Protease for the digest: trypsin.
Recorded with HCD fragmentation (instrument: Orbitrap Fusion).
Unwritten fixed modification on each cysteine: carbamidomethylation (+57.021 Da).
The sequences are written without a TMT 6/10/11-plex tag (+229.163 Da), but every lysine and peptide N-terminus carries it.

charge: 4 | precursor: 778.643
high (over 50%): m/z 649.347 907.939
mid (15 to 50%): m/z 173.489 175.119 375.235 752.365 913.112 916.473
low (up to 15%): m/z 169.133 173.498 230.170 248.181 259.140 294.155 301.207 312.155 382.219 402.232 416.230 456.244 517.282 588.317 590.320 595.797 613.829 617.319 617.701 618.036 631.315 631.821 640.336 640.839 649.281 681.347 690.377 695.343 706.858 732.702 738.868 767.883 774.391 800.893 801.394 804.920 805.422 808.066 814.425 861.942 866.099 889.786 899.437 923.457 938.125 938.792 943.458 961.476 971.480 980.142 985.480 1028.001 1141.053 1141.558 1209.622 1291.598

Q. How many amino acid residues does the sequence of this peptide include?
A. It has 27 residues.

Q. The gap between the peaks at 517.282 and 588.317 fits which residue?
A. Here the gap is 71.035, a match for alanine (A) with its residue mass of 71.037.

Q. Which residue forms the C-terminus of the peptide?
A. That is arginine (R).

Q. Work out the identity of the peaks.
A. 649.347 [y12^2+], 907.939 [b15^2+], 375.235 [y3], 752.365 [b12^2+], 175.119 [y1], 913.112 [b24^3+], 916.473 [y8], 230.170 [intact tag], 695.343 [b11^2+], 416.230 [b6^2+], 805.422 [y15^2+ iso1], 732.702 [b19^3+], 814.425 [b6-NH3], 804.920 [y15^2+], 1141.558 [y21^2+ iso1], 456.244 [b7-NH3^2+], 690.377 [y6], 517.282 [b3], 259.140 [y2-NH3], 312.155 [PVD internal], 631.821 [b10^2+ iso1], 613.829 [y11^2+], 640.839 [y12-NH3^2+], 801.394 [b13^2+ iso1], 808.066 [b21^3+], 861.942 [y16^2+], 1141.053 [y21^2+], 943.458 [b16^2+], 1209.622 [y11-NH3], 631.315 [b10^2+], 774.391 [precursor-NH3^4+], 706.858 [y13^2+], 301.207 [b1], 800.893 [b13^2+], 588.317 [b4], 595.797 [b9^2+], 382.219 [APGR internal], 640.336 [y12-H2O^2+]

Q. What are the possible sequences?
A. ASEASRPMMAQNPVDAPGRPEVTDVTR (99%)

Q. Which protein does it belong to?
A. Titin (A0A480SN35), residues 23701 to 23727; the same sequence is also encoded elsewhere (other genes: 18).

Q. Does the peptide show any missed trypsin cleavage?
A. Missed sites: 0.

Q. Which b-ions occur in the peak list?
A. b1, b3, b4, b6, b9, b10, b11, b12, b13, b15, b16, b19, b21 and b24.

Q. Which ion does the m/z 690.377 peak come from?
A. m/z 690.377 is due to y6, that is, the last 6 residues (VTDVTR), charge 1+.